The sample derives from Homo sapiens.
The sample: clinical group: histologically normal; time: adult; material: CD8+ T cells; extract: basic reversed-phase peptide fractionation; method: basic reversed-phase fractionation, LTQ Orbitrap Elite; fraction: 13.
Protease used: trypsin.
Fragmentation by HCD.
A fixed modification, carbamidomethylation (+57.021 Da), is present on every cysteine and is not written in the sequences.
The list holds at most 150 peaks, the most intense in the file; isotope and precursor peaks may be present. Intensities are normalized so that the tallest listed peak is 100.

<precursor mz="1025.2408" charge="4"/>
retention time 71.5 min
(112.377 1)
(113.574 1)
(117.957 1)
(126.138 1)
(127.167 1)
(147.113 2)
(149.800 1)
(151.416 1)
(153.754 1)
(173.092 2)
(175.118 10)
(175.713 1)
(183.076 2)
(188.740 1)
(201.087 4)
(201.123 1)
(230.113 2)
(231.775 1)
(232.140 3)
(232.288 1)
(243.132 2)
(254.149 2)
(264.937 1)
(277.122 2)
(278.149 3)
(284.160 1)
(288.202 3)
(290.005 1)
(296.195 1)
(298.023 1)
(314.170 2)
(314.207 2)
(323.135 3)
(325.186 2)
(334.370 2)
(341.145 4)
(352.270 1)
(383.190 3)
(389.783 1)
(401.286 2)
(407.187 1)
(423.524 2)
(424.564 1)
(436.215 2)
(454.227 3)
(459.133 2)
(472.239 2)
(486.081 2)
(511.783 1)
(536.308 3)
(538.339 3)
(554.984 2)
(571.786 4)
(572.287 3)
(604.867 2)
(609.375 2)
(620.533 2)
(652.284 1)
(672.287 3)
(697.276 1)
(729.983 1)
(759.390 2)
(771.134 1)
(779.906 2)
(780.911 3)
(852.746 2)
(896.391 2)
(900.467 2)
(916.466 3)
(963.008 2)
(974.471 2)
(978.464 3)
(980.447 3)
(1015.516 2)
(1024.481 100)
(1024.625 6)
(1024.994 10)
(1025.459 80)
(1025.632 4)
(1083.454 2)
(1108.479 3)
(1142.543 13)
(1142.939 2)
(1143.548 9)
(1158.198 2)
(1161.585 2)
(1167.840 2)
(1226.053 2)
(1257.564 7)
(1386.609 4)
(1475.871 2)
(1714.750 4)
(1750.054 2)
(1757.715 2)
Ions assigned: 175.118 [y1] | 288.202 [y2] | 401.286 [y3] | 538.339 [y4] | 609.375 [y5] | 916.466 [y7] | 571.786 [y9^2] | 201.087 [b2] | 472.239 [b5] | 183.076 [b2-18] | 341.145 [b4-18] | 454.227 [b5-18] | 173.092 [a2] | 230.113 [internal AAS] | 296.195 [internal SLL-18] | 314.170 [internal LEA] | 314.207 [internal SLL] | 572.287 [y9^2+i]
Candidate peptides:
1. EAASLLEAGEERPGEQSQGTQSQGSALQDPECFAHLLR isolated at M+1 (60%)